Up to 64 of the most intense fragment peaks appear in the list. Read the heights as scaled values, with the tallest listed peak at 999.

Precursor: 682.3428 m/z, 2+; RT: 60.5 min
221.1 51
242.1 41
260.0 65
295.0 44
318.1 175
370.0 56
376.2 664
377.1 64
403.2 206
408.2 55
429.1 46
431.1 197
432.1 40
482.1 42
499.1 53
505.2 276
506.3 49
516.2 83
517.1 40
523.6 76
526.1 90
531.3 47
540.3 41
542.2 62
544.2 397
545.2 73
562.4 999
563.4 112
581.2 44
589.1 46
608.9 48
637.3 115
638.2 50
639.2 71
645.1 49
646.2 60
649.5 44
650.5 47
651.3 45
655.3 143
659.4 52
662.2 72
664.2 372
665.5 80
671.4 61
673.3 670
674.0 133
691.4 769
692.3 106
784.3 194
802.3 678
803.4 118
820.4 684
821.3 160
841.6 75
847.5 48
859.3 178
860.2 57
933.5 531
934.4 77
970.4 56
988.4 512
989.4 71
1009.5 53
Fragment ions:
| m/z | ion |
|---|---|
| 376.2 | y1 +K(tmt) |
| 505.2 | y2 +E |
| 562.4 | y3 +G |
| 691.4 | y4 +E |
| 820.4 | y5 +E |
| 933.5 | y6 +L |
| 318.1 | b3 +SDD |
| 431.1 | b4 +I |
| 544.2 | b5 +L |
| 802.3 | b7 +EE |
| 859.3 | b8 +G |
| 988.4 | b9 +E |
| 526.1 | b5-H2O |
| 655.3 | b6-H2O |
| 784.3 | b7-H2O |
| 970.4 | b9-H2O |
| 403.2 | a4 |
| 516.2 | a5 |
| 377.1 | y1 13C |
| 432.1 | b4 13C |
| 506.3 | y2 13C |
| 563.4 | y3 13C |
| 692.3 | y4 13C |
| 821.3 | y5 13C |
| 860.2 | b8 13C |
| 934.4 | y6 13C |
| 989.4 | b9 13C |
Hits:
1) SDDILEEGEK(tmt) (confidence 99%)
Modifications: a TMT 6/10/11-plex tag on K10 | Formula: C54[13C]4H95N12[15N]O24 | Theoretical neutral mass: 1362.6717 Da | Precursor mass error: -0.5 ppm | Backbone bonds with an ion: 7 of 9 | Protein match: tRNA (guanine(27)-N(2))-dimethyltransferase (TRMT1L, Q7Z2T5) | Residues: 337-346 | Precursor neutral mass: 1362.671 Da | Stretches of unproven order: S1-D3

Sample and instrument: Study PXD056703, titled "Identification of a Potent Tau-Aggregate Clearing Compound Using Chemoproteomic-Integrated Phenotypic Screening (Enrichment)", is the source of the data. The sample originates from Homo sapiens. The peptides result from digestion with trypsin. Instrument: Orbitrap Fusion Lumos, CID. Fragment m/z values are accurate only to about 0.5.